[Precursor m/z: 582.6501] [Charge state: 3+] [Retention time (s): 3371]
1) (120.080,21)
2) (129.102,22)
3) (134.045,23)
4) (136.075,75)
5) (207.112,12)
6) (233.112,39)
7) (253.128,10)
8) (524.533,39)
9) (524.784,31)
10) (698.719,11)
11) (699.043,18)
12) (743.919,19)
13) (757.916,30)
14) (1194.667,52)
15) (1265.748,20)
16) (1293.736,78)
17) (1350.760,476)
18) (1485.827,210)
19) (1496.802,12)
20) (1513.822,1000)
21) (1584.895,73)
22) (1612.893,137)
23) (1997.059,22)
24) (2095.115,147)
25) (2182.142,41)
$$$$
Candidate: RPGLGEPRFIAVGYVD
Conf.: 0.90
Modifications: none; Molecular formula: C80H124N22O22; Monoisotopic mass: 1744.9261 Da; Mass error: +1.4 ppm; Intensity explained: 85%; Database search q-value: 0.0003; Residues whose order the peaks leave open: R1-A11
Fragment assignments: 120.080 -> imm. F; 134.045 -> y1; 136.075 -> imm. Y; 233.112 -> y2; 1194.667 -> b11; 1265.748 -> a12; 1293.736 -> b12; 1350.760 -> b13; 1485.827 -> a14; 1496.802 -> b14-NH3; 1513.822 -> b14; 1584.895 -> a15; 1612.893 -> b15

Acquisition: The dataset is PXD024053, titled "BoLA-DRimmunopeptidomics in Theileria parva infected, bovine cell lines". Organism: Bos taurus. Immunopeptidomics of Theileria parva-infected bovine lymphocyte cell lines with defined BoLA genotypes, to identify parasite peptides presented by BoLA-I and BoLA-DR as candidate T-cell antigens. These runs hold BoLA-DR (ILA-21) eluted peptides from individual cell lines, split into pooled odd and even HPLC fractions. The samples were not digested with a protease.